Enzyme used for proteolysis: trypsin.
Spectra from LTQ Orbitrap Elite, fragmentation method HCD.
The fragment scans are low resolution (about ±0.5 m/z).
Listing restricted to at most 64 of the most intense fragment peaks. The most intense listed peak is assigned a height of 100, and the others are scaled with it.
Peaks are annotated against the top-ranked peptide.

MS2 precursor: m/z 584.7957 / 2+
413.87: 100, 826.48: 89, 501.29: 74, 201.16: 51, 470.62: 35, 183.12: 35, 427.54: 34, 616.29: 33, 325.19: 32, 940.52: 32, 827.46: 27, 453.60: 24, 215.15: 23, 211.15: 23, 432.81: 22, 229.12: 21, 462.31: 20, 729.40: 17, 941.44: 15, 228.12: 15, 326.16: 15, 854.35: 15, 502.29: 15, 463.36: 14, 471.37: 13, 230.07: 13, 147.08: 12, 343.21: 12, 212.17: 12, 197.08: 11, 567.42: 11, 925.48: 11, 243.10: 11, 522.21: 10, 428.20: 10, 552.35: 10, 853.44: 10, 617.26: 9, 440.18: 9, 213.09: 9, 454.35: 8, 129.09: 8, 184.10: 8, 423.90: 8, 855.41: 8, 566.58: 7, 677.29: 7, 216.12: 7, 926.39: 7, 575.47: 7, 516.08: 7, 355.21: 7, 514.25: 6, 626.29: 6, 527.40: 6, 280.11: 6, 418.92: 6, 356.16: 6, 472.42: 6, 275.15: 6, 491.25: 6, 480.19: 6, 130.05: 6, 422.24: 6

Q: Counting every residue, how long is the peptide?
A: Number of residues: 11.

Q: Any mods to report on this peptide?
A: No, none to report.

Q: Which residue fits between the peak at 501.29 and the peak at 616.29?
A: The spacing comes out at 115.00. That corresponds to aspartate (D), residue mass 115.03.

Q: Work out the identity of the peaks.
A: 413.87 is y8++, 826.48 is y8, 501.29 is y5, 201.16 is a2, 470.62 is y9++, 616.29 is y6, 325.19 is b3-H2O, 940.52 is y9, 827.46 is y8 isotope, 211.15 is b2-H2O, 229.12 is b2, 729.40 is y7, 941.44 is y9 isotope, 502.29 is y5 isotope, 147.08 is y1, 343.21 is b3, 617.26 is y6 isotope, 440.18 is b4, 129.09 is y1-H2O, 275.15 is y3, 422.24 is b4-H2O

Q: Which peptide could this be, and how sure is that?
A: EVNPIDPEGAK
ID confidence: 99%

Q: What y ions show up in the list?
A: y1, y3, y5, y6, y7, y8 and y9.